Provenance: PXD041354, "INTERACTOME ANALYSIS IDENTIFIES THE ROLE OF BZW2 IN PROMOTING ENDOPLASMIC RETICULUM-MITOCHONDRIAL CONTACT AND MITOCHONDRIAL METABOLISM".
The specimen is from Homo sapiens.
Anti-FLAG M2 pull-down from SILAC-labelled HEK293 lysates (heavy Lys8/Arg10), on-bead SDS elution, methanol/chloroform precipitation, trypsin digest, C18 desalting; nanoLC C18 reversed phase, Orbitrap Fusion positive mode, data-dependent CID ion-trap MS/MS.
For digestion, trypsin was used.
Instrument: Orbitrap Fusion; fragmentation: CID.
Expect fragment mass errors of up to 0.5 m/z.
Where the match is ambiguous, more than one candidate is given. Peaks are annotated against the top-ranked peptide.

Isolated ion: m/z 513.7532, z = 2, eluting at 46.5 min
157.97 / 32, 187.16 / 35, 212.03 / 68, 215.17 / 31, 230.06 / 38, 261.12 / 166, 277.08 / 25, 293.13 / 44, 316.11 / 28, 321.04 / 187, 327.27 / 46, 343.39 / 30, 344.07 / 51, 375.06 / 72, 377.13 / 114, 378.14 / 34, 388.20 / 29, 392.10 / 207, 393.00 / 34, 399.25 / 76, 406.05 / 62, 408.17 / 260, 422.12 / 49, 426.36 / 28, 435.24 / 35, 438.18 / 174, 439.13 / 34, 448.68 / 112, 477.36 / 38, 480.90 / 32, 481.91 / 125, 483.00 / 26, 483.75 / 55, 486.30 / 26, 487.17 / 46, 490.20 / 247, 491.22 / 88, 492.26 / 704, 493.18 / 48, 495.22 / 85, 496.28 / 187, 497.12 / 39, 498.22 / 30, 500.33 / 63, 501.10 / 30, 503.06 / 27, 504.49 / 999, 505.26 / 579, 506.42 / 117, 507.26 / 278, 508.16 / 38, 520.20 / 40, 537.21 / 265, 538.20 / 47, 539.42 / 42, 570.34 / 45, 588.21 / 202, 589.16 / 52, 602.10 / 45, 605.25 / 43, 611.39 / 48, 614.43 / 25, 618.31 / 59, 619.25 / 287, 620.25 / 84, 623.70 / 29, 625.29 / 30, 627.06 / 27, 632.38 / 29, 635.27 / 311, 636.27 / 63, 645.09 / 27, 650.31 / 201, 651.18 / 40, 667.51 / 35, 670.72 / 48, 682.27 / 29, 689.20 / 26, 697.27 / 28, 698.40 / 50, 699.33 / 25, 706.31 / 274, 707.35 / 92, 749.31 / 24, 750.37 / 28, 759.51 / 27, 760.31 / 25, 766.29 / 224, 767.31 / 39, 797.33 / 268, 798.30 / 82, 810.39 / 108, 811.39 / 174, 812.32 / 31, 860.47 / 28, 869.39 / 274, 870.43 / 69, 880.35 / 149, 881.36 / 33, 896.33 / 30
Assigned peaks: 261.12: y2, 408.17: y3, 507.26: y4, 635.27: y5, 706.31: y6, 869.39: y7, 157.97: b1, 321.04: b2, 392.10: b3, 520.20: b4, 619.25: b5, 766.29: b6, 880.35: b7, 490.20: y4-NH3, 618.31: y5-NH3, 375.06: b3-NH3, 749.31: b6-NH3, 293.13: a2, 504.49: precursor-H2O++, 393.00: b3 isotope, 491.22: y4-NH3 isotope, 508.16: y4 isotope, 620.25: b5 isotope, 636.27: y5 isotope, 707.35: y6 isotope, 767.31: b6 isotope, 870.43: y7 isotope, 881.36: b7 isotope
Assignment: [Carbamyl]-NYAQVFNK (high, 90%)
Formula: C46H67N13O14; Monoisotopic mass: 1025.4930 Da; Error: -1.2 ppm; Share of listed intensity explained: 46%; Backbone bonds with an ion: 7 of 7; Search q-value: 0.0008; From protein: eIF5-mimic protein 1 (BZW2, Q9Y6E2); Protein positions: 110-117; Taxon: Homo sapiens